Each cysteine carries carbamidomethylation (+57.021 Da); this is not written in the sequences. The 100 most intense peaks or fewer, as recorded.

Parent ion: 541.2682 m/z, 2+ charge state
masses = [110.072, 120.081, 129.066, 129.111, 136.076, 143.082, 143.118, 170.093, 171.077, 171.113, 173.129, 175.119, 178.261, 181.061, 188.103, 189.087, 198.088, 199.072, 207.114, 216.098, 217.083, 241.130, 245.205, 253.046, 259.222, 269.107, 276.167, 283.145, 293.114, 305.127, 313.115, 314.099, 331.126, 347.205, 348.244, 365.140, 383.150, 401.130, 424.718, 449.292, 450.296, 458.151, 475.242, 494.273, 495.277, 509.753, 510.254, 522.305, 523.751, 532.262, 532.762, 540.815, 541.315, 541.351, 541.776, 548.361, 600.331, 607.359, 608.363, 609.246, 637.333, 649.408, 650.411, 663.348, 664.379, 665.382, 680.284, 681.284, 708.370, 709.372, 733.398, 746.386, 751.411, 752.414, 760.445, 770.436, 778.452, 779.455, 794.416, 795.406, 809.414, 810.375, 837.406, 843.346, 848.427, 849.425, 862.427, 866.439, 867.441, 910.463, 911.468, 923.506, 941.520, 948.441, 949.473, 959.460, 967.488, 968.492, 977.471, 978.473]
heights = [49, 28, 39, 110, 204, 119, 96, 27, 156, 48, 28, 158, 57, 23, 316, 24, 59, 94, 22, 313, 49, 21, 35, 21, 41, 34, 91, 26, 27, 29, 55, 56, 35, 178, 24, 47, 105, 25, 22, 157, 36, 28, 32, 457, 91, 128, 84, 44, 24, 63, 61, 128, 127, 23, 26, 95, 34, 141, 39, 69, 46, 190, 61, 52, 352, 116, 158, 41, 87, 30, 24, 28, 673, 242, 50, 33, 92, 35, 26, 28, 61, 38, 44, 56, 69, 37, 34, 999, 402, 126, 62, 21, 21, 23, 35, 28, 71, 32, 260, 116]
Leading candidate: NTDSGLFATR
Chance of being right: 99%
Lower-ranked matches: none close
PTMs: none
Calculated monoisotopic mass: 1080.5200 Da
Mass error: +1.7 ppm
Matched intensity: 58%
Backbone bonds with an ion: 9 of 9
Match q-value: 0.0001
Protein match: Uronate isomerase (uxaC, Q2KE20)
Species: Rhizobium etli
Precursor neutral mass: 1080.522 Da
Residues whose order the peaks leave open: none
Annotated peaks:
120.081 → immonium F
143.118 → internal GL-CO
171.113 → internal GL
175.119 → y(1)
188.103 → a(2)
189.087 → internal TD-CO
198.088 → b(2)-H2O
199.072 → b(2)-NH3
216.098 → b(2)
217.083 → internal TD
276.167 → y(2)
313.115 → b(3)-H2O
314.099 → b(3)-NH3
331.126 → b(3)
347.205 → y(3)
401.130 → b(4)-NH3
424.718 → y(8)-H2O++
458.151 → b(5)-NH3
475.242 → y(9)-H2O++
494.273 → y(4)
495.277 → y(4) isotope
532.262 → precursor-H2O++
532.762 → precursor-H2O++ isotope
607.359 → y(5)
608.363 → y(5) isotope
664.379 → y(6)
665.382 → y(6) isotope
733.398 → y(7)-H2O
751.411 → y(7)
752.414 → y(7) isotope
848.427 → y(8)-H2O
849.425 → y(8)-H2O isotope
866.439 → y(8)
867.441 → y(8) isotope
949.473 → y(9)-H2O
967.488 → y(9)
968.492 → y(9) isotope

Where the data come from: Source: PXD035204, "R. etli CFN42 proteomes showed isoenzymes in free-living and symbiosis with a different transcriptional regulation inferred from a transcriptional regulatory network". Sample origin: Rhizobium etli CFN 42. Recorded for this sample: strain: CFN42; material: free-living cells; setting: free-living culture; time: 6 h growth; medium: minimal medium with ammonium chloride and succinate. The proteins had been digested by trypsin. The fragmentation method was HCD, and the measurements were made on LTQ.